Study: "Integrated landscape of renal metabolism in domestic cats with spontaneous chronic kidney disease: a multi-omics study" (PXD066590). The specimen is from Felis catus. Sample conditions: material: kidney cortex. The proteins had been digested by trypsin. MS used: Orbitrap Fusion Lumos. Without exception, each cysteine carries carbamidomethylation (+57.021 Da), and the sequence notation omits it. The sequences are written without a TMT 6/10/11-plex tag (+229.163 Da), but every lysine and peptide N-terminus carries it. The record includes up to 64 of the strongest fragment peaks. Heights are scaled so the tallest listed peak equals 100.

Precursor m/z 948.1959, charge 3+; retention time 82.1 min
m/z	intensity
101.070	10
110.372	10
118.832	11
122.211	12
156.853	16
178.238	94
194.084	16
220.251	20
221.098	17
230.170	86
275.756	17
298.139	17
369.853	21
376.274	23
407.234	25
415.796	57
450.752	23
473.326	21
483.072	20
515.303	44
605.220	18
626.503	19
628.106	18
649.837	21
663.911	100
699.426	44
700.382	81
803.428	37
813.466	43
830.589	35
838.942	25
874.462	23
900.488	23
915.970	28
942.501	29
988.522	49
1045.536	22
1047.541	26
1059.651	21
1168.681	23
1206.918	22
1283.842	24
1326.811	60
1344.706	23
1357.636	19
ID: VADGQISTEVSEAPVANDKPK (prob. 99%)
Molecular formula: C115[13C]12H211N28[15N]3O41
Theoretical neutral mass: 2841.5692 Da
Share of listed intensity explained: 48%
Backbone bonds with an ion: 10 of 20
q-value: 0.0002
From protein: Transporter (SLC6A1, A0ABI7WQR7)
Organism: Felis catus
Order not fixed by the main ion series: V1-D3, G4-Q5, T8-E12, P14-A16, N17-D18
Peaks accounted for:
- immonium Q, 101.070
- whole tag, 230.170
- internal EAP, 298.139
- y1, 376.274
- y3 2+, 415.796
- y2, 473.326
- b3, 515.303
- y8 2+, 663.911
- y9 2+, 699.426
- b5, 700.382
- b6, 813.466
- y3, 830.589
- b7, 900.488
- y5, 1059.651
- y8, 1326.811